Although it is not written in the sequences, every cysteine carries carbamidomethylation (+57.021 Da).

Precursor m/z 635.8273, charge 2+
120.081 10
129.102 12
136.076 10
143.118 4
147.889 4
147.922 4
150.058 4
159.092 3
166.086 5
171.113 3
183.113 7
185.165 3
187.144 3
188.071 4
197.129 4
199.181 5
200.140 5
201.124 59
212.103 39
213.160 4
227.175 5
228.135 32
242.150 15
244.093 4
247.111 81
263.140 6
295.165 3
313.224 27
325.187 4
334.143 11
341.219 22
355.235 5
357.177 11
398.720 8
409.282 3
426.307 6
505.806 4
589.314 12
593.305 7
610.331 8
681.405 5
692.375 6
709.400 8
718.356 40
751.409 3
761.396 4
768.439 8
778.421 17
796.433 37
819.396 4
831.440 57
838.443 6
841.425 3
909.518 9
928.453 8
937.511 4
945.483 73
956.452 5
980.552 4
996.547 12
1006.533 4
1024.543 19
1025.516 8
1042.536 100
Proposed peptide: DLPNIERVSPM
Estimated confidence: secure, 99%
PTMs: none; Theoretical neutral mass: 1269.6387 Da; Bonds covered: 9 of 10; Taxon: Caenorhabditis elegans; Order not fixed by the main ion series: D1-L2
Annotated peaks:
120.081 10 unassigned
129.102 12 unassigned
136.076 10 unassigned
143.118 4 unassigned
147.889 4 unassigned
147.922 4 unassigned
150.058 4 y1
159.092 3 unassigned
166.086 5 unassigned
171.113 3 unassigned
183.113 7 unassigned
185.165 3 unassigned
187.144 3 unassigned
188.071 4 unassigned
197.129 4 unassigned
199.181 5 unassigned
200.140 5 int. NI-CO
201.124 59 a2
212.103 39 int. PN
213.160 4 unassigned
227.175 5 unassigned
228.135 32 int. NI
242.150 15 unassigned
244.093 4 unassigned
247.111 81 y2
263.140 6 unassigned
295.165 3 unassigned
313.224 27 unassigned
325.187 4 int. LPN
334.143 11 y3
341.219 22 unassigned
355.235 5 unassigned
357.177 11 int. NIE
398.720 8 unassigned
409.282 3 unassigned
426.307 6 unassigned
505.806 4 unassigned
589.314 12 y5
593.305 7 unassigned
610.331 8 int. PNIER
681.405 5 unassigned
692.375 6 unassigned
709.400 8 int. PNIERV
718.356 40 y6
751.409 3 unassigned
761.396 4 unassigned
768.439 8 unassigned
778.421 17 unassigned
796.433 37 unassigned
819.396 4 unassigned
831.440 57 y7
838.443 6 b7
841.425 3 unassigned
909.518 9 a8
928.453 8 y8-NH3
937.511 4 b8
945.483 73 y8
956.452 5 unassigned
980.552 4 unassigned
996.547 12 a9
1006.533 4 b9-H2O
1024.543 19 b9
1025.516 8 y9-NH3
1042.536 100 y9

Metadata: The sample was obtained from Caenorhabditis elegans. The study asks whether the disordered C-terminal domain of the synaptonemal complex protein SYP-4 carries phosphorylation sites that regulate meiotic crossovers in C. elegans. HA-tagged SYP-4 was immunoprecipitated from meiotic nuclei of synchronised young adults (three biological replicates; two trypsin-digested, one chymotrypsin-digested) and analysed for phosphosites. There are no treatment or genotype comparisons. Sample details: strain: syp-4::ha(ie29); gfp::cosa-1(meIs8); genotype: HA-tagged SYP-4, GFP-tagged COSA-1; material: meiotic nuclei from germline; time: young adult (48 hours after L1); medium: peptone-enriched nematode growth medium with E. coli OP50; treatment: bait: anti-HA antibody (SYP-4::HA); extract: anti-HA immunoprecipitation, in-gel digestion. Digestion enzyme: chymotrypsin.